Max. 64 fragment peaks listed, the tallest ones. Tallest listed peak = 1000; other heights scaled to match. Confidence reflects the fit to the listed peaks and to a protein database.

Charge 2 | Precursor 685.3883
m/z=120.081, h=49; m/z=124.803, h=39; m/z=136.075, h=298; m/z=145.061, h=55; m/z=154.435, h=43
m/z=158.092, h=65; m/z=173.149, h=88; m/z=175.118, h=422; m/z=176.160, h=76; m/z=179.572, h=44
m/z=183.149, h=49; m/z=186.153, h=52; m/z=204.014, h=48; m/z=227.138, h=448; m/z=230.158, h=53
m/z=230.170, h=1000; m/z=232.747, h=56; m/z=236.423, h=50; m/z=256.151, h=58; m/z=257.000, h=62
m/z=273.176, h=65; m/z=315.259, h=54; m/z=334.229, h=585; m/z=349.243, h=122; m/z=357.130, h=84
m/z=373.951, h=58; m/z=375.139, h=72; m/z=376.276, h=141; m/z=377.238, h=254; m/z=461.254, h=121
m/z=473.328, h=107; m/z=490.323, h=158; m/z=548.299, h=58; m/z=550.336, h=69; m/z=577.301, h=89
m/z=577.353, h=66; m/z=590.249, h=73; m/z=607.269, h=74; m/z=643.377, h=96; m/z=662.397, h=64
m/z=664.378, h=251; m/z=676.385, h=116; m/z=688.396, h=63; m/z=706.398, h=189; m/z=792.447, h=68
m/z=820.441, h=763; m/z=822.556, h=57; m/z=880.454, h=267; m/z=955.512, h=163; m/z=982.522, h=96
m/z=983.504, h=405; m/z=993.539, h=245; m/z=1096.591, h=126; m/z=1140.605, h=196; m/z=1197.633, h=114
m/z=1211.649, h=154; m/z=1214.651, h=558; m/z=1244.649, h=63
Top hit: (tmt)-FISENYLVR
How sure: 99%
Competing matches: n/a
Formula: C61[13C]4H101N14[15N]O17; Calculated mass: 1368.7604 Da; Share of listed intensity explained: 54%; Bonds covered: 8 of 8
Ion assignments: 175.118 y1, 550.336 y4, 664.378 y5, 880.454 y7, 993.539 y8, 377.238 b1, 490.323 b2, 577.353 b3, 706.398 b4, 820.441 b5, 983.504 b6, 1096.591 b7, 158.092 y1-NH3, 349.243 a1, 792.447 a5, 955.512 a6, 676.385 p-H2O²⁺, 120.081 Imm-F, 136.075 Imm-Y, 230.170 intact tag

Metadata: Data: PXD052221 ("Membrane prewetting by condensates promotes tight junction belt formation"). Sample source (organism): Canis lupus familiaris. Sample details: strain: MDCK-II. Enzyme used for proteolysis: trypsin. For these measurements the instrument was Orbitrap Fusion Lumos.